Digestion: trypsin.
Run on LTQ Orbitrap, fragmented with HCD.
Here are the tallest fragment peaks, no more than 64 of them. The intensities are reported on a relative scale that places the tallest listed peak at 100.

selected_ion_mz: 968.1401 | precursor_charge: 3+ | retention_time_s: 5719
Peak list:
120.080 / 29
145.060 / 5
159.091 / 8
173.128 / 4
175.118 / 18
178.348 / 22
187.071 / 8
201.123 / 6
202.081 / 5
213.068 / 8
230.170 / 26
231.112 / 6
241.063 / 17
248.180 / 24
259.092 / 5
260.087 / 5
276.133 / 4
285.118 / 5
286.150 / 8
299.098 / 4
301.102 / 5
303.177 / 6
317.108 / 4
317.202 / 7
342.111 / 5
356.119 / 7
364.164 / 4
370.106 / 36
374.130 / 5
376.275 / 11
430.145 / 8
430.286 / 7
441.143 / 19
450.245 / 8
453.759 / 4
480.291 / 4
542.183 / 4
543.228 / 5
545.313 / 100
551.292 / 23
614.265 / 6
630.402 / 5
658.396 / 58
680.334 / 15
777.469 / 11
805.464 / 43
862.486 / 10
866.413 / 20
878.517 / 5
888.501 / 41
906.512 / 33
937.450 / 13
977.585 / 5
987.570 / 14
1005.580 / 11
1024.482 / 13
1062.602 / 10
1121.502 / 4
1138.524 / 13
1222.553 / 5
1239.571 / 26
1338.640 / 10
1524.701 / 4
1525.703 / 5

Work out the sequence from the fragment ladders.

Precursor m/z 968.1401 at 3+ works out to 2901.398 Da neutral mass.

y ions read from the C-terminal end; the starting point is water plus a proton (19.018):
y1 175.118: +156.100 = R
y2 303.177: +128.059 = Q
y3 450.245: +147.068 = F
y4 551.292: +101.047 = T
y5 680.334: +129.042 = E
y6 866.413: +186.079 = W
y7 937.450: +71.037 = A
y8 1024.482: +87.032 = S
y9 1138.524: +114.042 = N
y10 1239.571: +101.047 = T
y11 1338.640: +99.069 = V
y? 1524.701: +186.061 = a gap that fits W, or A + D, or E + G (order open)
From the end of the y ladder to the whole peptide (MH+): 1377.70 = an unassigned stretch

From a start of one proton (1.007), the b ions read from the N-terminal end:
b1 317.202: +316.195 = S with the terminal +229.16
b2 430.286: +113.084 = L/I
b3 545.313: +115.027 = D
b4 658.396: +113.083 = L/I
b5 805.464: +147.068 = F
b6 906.512: +101.048 = T
b7 1005.580: +99.068 = V
b8 1062.602: +57.022 = G

Between the cleavages of b 1062.602 and y 1524.701, by the precursor mass: 316.11 = an unassigned stretch

That gives (tmt)-SLDLFTVG(316.11 Da)(186.061 Da)VTNSAWETFQR; these steps do not settle the rest. Mass does not tell L from I, so L stands for either.

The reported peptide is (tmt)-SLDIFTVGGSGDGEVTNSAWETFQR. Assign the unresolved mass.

GSGD accounts for the 316.11 gap (calc. 316.102).
GE accounts for the 186.061 gap (calc. 186.064).
Peptide mass: 2901.398 Da (calculated).

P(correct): 0.99
Marked peaks:
545.31	b3
658.40	b4
805.46	b5
888.50	b6-H2O
906.51	b6
120.08	F immonium
230.17	tag ion
1239.57	y10
551.29	y4
866.41	y6
175.12	y1
680.33	y5
987.57	b7-H2O
1024.48	y8
937.45	y7
1138.52	y9
1005.58	b7
777.47	a5
1338.64	y11
1062.60	b8
450.25	y3
286.15	y2-NH3
159.09	W immonium
187.07	internal GE
317.20	b1
430.29	b2
201.12	internal TV
303.18	y2
630.40	a4
202.08	internal NS
1222.55	y10-NH3
878.52	a6
1525.70	y13 M+1
260.09	internal SGD
145.06	internal GS
977.59	a7
317.11	internal GSGD
276.13	internal FQ
1524.70	y13
1121.50	y9-NH3
173.13	internal TV-CO